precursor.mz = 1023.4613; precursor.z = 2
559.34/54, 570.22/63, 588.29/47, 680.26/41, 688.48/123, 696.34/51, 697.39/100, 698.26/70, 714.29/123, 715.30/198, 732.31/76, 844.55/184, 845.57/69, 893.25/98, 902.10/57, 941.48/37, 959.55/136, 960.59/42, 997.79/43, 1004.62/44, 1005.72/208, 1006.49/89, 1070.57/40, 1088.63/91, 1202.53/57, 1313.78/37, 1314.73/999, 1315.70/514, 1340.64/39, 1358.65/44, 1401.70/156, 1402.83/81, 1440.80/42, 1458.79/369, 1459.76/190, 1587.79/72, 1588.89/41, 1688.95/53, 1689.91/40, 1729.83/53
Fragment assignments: 559.34 y5+; 688.48 y6+ +E; 844.55 y8+ +GV; 959.55 y9+ +D; 1088.63 y10+ +E; 1314.73 y12+ +PQ[+0.9840]; 1401.70 y13+ +S; 1458.79 y14+ +G; 1587.79 y15+ +E; 1688.95 y16+ +T; 902.10 y17++ +N; 588.29 b5+; 732.31 b7+ +GS; 1202.53 b11+; 1358.65 b13+ +GV; 1729.83 b16+ +ELE; 1440.80 y14-H2O+; 893.25 y17-H2O++; 570.22 b5-H2O+; 714.29 b7-H2O+; 715.30 b7-NH3+; 1340.64 b13-H2O+; 845.57 y8+ M+1; 960.59 y9+ M+1; 1315.70 y12+ M+1; 1402.83 y13+ M+1; 1459.76 y14+ M+1; 1588.89 y15+ M+1; 1689.91 y16+ M+1
Call: NENTEGSPQ[+0.9840]EDGVELEGLK
Probability: 95%
Formula: C83H132N22O38
Error: +0.4 ppm
Matched intensity: 84%
Backbone bonds with an ion: 12 of 18
Protein: DNA topoisomerase 2-alpha (TOP2A, P11388)
Protein positions: 1241-1259
Order not fixed by the main ion series: N1-E2, P8-Q9, G12-V13, L15-E16, G17-K19

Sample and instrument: The biological material was derived from Homo sapiens. Enzymatic digestion was performed using trypsin. MS2 resolution: low (0.5 m/z tolerance).